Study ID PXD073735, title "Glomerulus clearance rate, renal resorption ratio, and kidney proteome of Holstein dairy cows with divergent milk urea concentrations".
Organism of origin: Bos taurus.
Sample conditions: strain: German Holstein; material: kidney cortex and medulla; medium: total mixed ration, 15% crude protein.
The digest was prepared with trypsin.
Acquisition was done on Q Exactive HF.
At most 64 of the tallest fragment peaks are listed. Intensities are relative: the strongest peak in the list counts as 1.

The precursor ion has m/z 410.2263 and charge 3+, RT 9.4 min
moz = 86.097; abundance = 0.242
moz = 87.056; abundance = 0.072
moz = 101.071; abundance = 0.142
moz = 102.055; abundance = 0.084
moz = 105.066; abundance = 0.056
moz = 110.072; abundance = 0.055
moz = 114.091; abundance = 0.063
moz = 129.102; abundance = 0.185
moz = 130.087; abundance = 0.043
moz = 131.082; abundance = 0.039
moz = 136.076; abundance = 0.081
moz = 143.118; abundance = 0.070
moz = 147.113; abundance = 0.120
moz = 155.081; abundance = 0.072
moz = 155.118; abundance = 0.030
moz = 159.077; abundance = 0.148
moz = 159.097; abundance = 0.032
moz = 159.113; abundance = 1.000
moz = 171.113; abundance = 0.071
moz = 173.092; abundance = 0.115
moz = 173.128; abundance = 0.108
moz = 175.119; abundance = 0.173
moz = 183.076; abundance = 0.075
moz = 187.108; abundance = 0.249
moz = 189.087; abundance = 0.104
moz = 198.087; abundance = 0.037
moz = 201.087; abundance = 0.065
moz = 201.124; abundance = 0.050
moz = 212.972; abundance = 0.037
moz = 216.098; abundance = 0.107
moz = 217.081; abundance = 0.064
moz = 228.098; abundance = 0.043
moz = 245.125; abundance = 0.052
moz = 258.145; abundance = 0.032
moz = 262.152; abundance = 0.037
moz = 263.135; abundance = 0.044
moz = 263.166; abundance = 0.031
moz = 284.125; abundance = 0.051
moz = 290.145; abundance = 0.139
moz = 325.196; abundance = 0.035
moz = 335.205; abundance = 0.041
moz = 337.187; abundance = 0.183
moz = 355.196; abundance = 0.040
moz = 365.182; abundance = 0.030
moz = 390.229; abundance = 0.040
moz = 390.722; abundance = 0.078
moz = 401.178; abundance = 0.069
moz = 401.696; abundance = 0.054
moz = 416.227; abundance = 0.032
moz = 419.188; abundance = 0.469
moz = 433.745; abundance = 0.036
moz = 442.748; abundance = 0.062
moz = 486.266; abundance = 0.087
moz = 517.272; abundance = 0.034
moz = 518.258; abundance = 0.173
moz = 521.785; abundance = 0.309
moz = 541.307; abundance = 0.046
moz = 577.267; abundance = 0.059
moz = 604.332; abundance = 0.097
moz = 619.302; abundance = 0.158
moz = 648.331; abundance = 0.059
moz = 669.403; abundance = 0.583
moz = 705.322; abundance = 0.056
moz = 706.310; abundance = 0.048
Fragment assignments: 147.11 is y1 +K | 669.40 is y6 | 335.21 is y6 2+ | 442.75 is y8 2+ +SQ | 486.27 is y9 2+ +S | 521.79 is y10 2+ +A | 187.11 is b2 +SV | 258.15 is b3 +A | 129.10 is y1-H2O | 130.09 is y1-NH3 | 390.23 is y7-H2O 2+ | 390.72 is y7-NH3 2+ | 433.75 is y8-H2O 2+ | 159.11 is a2 | 325.20 is internal PAR | 101.07 is immonium Q
Assignment: SVASSQPARPTK, 0.90
Calculated monoisotopic mass: 1227.6571 Da; Intensity explained: 43%; Bonds covered: 5 of 11; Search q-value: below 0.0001; Source protein: Zona occludens protein 1 (TJP1, A0AAA9S4Y0); Location: 267-278; Measured neutral mass: 1227.657 Da